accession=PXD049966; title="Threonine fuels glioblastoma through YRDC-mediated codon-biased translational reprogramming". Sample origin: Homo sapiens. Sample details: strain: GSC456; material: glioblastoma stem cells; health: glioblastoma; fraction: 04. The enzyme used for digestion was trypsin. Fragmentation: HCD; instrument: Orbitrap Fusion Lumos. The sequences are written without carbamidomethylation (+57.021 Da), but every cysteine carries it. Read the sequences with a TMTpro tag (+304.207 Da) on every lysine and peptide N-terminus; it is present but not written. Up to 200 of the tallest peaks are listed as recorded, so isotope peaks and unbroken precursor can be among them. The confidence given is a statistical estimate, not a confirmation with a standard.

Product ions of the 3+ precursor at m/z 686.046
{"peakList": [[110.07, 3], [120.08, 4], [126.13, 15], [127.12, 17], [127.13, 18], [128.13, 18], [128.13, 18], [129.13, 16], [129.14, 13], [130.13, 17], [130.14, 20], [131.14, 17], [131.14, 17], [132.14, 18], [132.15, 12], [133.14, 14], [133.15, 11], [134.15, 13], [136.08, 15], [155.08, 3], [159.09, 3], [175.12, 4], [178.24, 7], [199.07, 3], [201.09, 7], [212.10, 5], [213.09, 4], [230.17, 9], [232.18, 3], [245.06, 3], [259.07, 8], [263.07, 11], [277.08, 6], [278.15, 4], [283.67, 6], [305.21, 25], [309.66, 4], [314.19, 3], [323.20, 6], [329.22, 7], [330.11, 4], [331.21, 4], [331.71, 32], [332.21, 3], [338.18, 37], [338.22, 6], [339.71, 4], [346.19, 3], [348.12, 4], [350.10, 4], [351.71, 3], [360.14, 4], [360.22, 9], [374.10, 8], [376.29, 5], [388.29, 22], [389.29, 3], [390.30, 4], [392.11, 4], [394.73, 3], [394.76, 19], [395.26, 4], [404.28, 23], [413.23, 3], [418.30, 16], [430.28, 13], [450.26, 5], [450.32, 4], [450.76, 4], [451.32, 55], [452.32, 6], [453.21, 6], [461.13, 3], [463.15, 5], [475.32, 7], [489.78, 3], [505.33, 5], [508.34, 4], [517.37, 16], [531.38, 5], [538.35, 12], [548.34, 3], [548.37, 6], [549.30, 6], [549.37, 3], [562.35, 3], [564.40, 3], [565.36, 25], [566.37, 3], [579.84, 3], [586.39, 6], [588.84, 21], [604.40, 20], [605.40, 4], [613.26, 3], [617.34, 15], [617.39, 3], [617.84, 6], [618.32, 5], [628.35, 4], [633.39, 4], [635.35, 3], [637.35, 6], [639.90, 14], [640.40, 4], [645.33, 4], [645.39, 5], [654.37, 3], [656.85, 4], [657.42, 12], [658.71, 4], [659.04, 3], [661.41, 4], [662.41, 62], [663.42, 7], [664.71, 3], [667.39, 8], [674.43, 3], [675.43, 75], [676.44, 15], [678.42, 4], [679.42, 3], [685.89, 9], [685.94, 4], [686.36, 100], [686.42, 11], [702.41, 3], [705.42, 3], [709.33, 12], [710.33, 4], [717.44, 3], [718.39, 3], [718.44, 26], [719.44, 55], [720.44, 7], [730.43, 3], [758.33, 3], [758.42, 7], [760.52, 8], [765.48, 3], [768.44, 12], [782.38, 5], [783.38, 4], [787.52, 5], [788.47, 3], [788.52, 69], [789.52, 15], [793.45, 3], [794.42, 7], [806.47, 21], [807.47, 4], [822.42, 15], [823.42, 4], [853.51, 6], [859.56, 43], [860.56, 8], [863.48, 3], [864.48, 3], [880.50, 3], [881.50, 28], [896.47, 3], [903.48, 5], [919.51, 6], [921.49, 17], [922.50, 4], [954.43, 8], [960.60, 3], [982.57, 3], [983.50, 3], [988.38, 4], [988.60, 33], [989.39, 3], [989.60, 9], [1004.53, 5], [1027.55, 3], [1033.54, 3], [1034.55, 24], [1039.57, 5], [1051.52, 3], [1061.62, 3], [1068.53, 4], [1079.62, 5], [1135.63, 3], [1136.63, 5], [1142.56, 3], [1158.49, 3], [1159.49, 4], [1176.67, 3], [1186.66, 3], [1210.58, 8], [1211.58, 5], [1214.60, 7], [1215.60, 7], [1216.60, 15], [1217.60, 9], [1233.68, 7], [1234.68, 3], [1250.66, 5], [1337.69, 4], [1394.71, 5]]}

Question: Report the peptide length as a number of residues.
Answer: It contains 14 residues.

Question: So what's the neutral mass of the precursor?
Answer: (m/z − 1.00728) × 3 = 2055.116 Da.

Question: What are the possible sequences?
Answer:
1. VISALAEM(ox)DSGPNK, secure, 99%

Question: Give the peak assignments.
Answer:
126.13 → tag reporter
127.12 → tag reporter
127.13 → tag reporter
128.13 → tag reporter
128.13 → tag reporter
129.13 → tag reporter
129.14 → tag reporter
130.13 → tag reporter
130.14 → tag reporter
131.14 → tag reporter
131.14 → tag reporter
132.14 → tag reporter
132.15 → tag reporter
133.14 → tag reporter
133.15 → tag reporter
134.15 → tag reporter
155.08 → internal GP
201.09 → internal AE
212.10 → internal PN
259.07 → internal EM(ox)-H2O
263.07 → internal M(ox)D
277.08 → internal EM(ox)
305.21 → tag ion
323.20 → y(3)-NH3++
330.11 → internal AEM(ox)-H2O
331.71 → y(3)++
332.21 → y(3)++ iso1
348.12 → internal AEM(ox)
350.10 → internal M(ox)DS
351.71 → y(4)-NH3++
360.22 → y(4)++
374.10 → internal EM(ox)D-H2O
376.29 → a(1)
392.11 → internal EM(ox)D
394.73 → y(5)-H2O++
404.28 → b(1)
451.32 → y(1)
452.32 → y(1) iso1
463.15 → internal AEM(ox)D
517.37 → b(2)
548.34 → y(2)-NH3
565.36 → y(2)
566.37 → y(2) iso1
586.39 → b(3)-H2O
604.40 → b(3)
605.40 → b(3) iso1
645.39 → y(3)-NH3
657.42 → b(4)-H2O
662.41 → y(3)
663.42 → y(3) iso1
664.71 → parent-CH4SO+++
675.43 → b(4)
676.44 → b(4) iso1
702.41 → y(4)-NH3
719.44 → y(4)
720.44 → y(4) iso1
760.52 → a(5)
788.52 → b(5)
789.52 → b(5) iso1
806.47 → y(5)
807.47 → y(5) iso1
859.56 → b(6)
860.56 → b(6) iso1
903.48 → y(6)-H2O
921.49 → y(6)
922.50 → y(6) iso1
960.60 → a(7)
988.60 → b(7)
989.60 → b(7) iso1
1004.53 → y(7)-CH4SO
1068.53 → y(7)
1135.63 → b(8)
1186.66 → b(9)-CH4SO
1250.66 → b(9)
1337.69 → b(10)
1394.71 → b(11)

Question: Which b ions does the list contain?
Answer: b1, b2, b3, b4, b5, b6, b7, b8, b9, b10 and b11.

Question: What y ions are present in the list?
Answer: y1, y2, y3, y4, y5, y6 and y7.